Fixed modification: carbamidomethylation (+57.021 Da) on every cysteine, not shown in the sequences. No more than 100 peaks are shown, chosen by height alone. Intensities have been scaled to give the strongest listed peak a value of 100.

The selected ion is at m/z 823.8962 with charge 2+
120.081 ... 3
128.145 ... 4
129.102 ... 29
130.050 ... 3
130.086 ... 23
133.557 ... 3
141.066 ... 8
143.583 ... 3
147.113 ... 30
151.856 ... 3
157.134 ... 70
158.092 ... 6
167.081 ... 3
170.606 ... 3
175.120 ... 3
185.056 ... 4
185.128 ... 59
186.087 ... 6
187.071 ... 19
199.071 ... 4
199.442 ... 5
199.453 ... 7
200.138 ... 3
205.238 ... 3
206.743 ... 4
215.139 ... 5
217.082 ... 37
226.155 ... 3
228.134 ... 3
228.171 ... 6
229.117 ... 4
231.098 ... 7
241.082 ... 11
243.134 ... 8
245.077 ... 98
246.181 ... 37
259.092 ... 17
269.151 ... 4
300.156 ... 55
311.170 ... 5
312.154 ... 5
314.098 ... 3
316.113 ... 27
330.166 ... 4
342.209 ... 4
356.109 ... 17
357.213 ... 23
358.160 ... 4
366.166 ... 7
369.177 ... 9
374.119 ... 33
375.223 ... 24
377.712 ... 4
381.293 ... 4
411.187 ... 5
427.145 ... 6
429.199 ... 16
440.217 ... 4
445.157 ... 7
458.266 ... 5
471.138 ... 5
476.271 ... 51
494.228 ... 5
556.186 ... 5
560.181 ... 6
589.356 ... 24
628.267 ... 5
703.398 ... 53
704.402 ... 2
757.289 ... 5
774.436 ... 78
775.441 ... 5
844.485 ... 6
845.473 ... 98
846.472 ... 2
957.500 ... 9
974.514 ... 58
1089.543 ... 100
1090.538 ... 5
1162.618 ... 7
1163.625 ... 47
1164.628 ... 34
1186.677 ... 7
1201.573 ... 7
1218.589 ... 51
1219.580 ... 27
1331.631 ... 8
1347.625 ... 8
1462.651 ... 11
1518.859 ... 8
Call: LADEEDQ[+0.9840]AANLTEVK, probability 99%
Molecular formula: C68H111N17O30
Theoretical neutral mass: 1645.7683 Da
Explained intensity: 79%
Measured neutral mass: 1645.778 Da
Residues the ladder does not order: L1-A2
Peak identities: [(1089.543, "y10+"), (245.077, "internal DE"), (845.473, "y8+"), (774.436, "y7+"), (157.134, "a2+"), (185.128, "b2+"), (974.514, "y9+"), (300.156, "b3+"), (703.398, "y6+"), (476.271, "y4+"), (1218.589, "y11+"), (217.082, "internal DE-CO"), (246.181, "y2+"), (374.119, "internal DEE"), (147.113, "y1+"), (129.102, "y1-H2O+"), (316.113, "internal ADE"), (375.223, "y3+"), (589.356, "y5+"), (357.213, "y3-H2O+"), (130.086, "y1-NH3+"), (187.071, "internal AD"), (356.109, "internal DEE-H2O"), (259.092, "internal EE"), (429.199, "b4+"), (1462.651, "y13+"), (241.082, "internal EE-H2O"), (1347.625, "y12+"), (231.098, "internal TE"), (445.157, "internal ADEE"), (158.092, "internal AN-CO"), (186.087, "internal AN"), (228.171, "y2-H2O+"), (312.154, "internal TEV-H2O"), (215.139, "internal LT"), (458.266, "y4-H2O+"), (411.187, "b4-H2O+"), (1090.538, "y10+ M+1"), (775.441, "y7+ M+1"), (229.117, "internal EV"), (330.166, "internal TEV"), (200.138, "internal NL-CO"), (228.134, "internal NL"), (846.472, "y8+ M+1"), (704.402, "y6+ M+1")]

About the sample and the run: Sample origin: Schistosoma mansoni. Conditions of this sample: material: esophageal fragment; time: adult, 45 days after mouse infection. Proteolysis: trypsin.